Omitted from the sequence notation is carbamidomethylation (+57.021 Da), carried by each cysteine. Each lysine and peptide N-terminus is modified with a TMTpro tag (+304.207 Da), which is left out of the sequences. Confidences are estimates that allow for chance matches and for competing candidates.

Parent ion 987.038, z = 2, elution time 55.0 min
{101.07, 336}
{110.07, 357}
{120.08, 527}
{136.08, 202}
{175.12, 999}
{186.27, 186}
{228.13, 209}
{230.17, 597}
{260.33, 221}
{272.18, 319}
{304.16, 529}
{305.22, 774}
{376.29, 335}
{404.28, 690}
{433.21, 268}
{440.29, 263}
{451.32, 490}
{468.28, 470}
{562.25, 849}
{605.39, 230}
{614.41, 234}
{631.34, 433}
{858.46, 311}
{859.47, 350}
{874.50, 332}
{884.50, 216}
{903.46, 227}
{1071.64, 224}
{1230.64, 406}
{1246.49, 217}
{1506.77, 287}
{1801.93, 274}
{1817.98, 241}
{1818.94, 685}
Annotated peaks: 136.08 (imm Y), 175.12 (y1), 304.16 (y2), 305.22 (whole tag), 433.21 (y3), 440.29 (a1), 468.28 (b1), 562.25 (y4), 631.34 (b2), 858.46 (b4), 903.46 (y7)
Shortlist:
1) YYLNLVLIDEEER: 99%
Modified residues: only the fixed ones | Elemental formula: C84[13C]7H142N18[15N]2O28 | Monoisotopic mass: 1972.0478 Da | Intensity explained: 40% | Species: Mus musculus

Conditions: The biological source of the sample is Mus musculus. Experimental condition: material: medial prefrontal cortex. Protein cleavage by trypsin. Measurements were performed with Orbitrap Fusion Lumos as the instrument.